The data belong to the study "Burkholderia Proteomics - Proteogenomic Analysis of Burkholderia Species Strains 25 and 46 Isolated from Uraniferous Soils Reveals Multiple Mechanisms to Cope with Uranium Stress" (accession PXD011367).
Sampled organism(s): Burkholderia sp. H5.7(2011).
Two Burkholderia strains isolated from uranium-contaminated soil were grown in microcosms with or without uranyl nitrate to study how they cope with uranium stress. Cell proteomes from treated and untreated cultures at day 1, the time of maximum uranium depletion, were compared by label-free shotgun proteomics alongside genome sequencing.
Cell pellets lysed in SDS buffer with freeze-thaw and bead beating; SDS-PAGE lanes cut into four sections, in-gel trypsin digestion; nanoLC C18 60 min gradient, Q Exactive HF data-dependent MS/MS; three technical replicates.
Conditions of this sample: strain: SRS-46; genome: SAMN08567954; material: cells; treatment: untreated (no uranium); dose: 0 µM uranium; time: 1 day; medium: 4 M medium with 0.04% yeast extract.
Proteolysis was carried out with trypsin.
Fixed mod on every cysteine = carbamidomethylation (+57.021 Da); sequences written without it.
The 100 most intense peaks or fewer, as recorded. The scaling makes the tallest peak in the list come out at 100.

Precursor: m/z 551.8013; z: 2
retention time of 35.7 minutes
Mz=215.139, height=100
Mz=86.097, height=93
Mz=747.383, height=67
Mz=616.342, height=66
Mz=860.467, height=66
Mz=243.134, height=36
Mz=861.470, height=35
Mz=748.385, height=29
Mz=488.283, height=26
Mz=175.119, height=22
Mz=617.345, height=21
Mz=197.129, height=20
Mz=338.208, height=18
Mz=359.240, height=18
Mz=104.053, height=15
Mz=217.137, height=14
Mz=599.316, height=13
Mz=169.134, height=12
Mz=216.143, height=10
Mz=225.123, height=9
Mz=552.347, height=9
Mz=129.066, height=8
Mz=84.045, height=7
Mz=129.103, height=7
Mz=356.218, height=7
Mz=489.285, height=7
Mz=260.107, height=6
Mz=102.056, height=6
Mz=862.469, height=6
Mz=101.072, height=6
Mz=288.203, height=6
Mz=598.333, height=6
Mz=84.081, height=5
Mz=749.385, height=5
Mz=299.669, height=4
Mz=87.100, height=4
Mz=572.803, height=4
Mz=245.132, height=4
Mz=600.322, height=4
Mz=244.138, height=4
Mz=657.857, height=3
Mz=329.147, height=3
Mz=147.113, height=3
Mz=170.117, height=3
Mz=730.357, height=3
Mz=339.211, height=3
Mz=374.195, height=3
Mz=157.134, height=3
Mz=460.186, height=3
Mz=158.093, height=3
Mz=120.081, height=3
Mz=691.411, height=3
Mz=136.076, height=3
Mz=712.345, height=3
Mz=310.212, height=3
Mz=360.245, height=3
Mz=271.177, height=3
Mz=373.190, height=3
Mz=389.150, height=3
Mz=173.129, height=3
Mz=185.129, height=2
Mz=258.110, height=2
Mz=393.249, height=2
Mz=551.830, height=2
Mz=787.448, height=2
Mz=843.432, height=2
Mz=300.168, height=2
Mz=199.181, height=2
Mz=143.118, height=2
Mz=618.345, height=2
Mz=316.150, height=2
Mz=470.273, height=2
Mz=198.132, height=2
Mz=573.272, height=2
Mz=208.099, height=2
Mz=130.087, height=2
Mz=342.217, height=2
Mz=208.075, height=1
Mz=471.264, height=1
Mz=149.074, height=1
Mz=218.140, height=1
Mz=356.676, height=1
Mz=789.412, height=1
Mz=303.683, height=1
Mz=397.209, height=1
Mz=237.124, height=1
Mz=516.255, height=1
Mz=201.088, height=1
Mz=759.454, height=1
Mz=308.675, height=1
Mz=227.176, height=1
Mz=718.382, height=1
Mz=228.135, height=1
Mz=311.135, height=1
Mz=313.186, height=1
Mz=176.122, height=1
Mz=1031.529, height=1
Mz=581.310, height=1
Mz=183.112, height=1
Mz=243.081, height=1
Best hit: EILMQEAIR, 99%
Modified residues: none
Elemental formula: C47H83N13O15S
Calculated monoisotopic mass: 1101.5852 Da
Error: +2.6 ppm
Share of listed intensity explained: 86%
Bond coverage: 7 of 8
Residues the ladder does not order: E1-I2
Assignments: E-H2O immonium 84.045 | L/I immonium 86.097 | L/I immonium isotope 87.100 | Q immonium 101.072 | a1 102.056 | M immonium 104.053 | int(AI-CO) 157.134 | y1-NH3 158.093 | y1 175.119 | y1 isotope 176.122 | int(AI) 185.129 | int(IL-CO) 199.181 | int(EA) 201.088 | a2 215.139 | a2 isotope 216.143 | int(LM-CO) 217.137 | int(LM-CO) isotope 218.140 | b2-H2O 225.123 | int(IL) 227.176 | b2 243.134 | b2 isotope 244.138 | int(LM) 245.132 | int(QE) 258.110 | int(MQ) 260.107 | y2-NH3 271.177 | y2 288.203 | y5-H2O++ 299.669 | y5-H2O++ isotope 300.168 | y5++ 308.675 | int(QEA-H2O) 311.135 | int(QEA) 329.147 | b3-H2O 338.208 | b3-H2O isotope 339.211 | y3-NH3 342.217 | b3 356.218 | y3 359.240 | y3 isotope 360.245 | int(LMQ) 373.190 | y6++ 374.195 | int(MQE) 389.150 | int(MQEA) 460.186 | y4-H2O 470.273 | y4 488.283 | y4 isotope 489.285 | y5-H2O 598.333 | y5-NH3 599.316 | y5-NH3 isotope 600.322 | y5 616.342 | y5 isotope 617.345 | y5 2nd isotope 618.345 | y6-NH3 730.357 | y6 747.383 | y6 isotope 748.385 | y6 2nd isotope 749.385 | y7-NH3 843.432 | y7 860.467 | y7 isotope 861.470 | y7 2nd isotope 862.469